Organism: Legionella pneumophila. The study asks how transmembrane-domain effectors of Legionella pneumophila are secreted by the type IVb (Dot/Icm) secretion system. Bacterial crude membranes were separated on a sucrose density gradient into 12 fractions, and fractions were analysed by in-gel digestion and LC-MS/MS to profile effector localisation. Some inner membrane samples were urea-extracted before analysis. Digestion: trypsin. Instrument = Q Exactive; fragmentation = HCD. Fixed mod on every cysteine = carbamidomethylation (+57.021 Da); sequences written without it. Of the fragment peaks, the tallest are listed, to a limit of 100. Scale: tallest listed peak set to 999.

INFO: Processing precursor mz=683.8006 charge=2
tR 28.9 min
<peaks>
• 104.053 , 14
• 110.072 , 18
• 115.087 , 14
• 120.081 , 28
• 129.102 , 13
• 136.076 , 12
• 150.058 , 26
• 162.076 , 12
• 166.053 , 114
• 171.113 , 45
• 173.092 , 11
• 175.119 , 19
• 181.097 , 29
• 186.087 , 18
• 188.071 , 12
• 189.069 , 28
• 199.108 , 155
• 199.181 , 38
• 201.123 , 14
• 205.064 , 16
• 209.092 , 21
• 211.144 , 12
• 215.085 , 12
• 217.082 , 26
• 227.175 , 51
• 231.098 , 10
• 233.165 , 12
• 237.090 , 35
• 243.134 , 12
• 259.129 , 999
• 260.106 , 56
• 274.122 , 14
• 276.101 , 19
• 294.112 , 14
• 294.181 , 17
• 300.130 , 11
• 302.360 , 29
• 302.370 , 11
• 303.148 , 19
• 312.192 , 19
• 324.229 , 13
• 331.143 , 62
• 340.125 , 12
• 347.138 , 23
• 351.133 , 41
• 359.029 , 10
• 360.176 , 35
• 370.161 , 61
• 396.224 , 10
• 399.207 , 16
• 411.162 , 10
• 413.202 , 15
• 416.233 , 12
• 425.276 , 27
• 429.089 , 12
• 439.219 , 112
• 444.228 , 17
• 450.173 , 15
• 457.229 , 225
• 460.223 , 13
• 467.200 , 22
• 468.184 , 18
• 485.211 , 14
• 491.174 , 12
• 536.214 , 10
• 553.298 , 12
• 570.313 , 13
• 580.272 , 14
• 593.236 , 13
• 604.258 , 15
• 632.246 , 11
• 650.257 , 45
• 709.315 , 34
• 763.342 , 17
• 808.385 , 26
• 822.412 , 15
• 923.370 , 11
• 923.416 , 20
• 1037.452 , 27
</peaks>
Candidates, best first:
#1 GMAAICIGGGQGGAM[Oxidation] [firm]
Elemental formula: C53H91N17O19S3
Calculated monoisotopic mass: 1365.5839 Da
Precursor error: +2.0 ppm
Matched intensity: 18%
Bonds covered: 12 of 14
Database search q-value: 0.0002
Ion assignments: 166.053 (y1), 237.090 (y2), 294.112 (y3), 351.133 (y4), 536.214 (y6), 593.236 (y7), 650.257 (y8), 763.342 (y9), 923.370 (y10), 189.069 (b2), 260.106 (b3), 331.143 (b4), 444.228 (b5), 604.258 (b6), 173.092 (y2-CH4SO), 276.101 (y3-H2O), 303.148 (a4), 416.233 (a5), 104.053 (immonium M)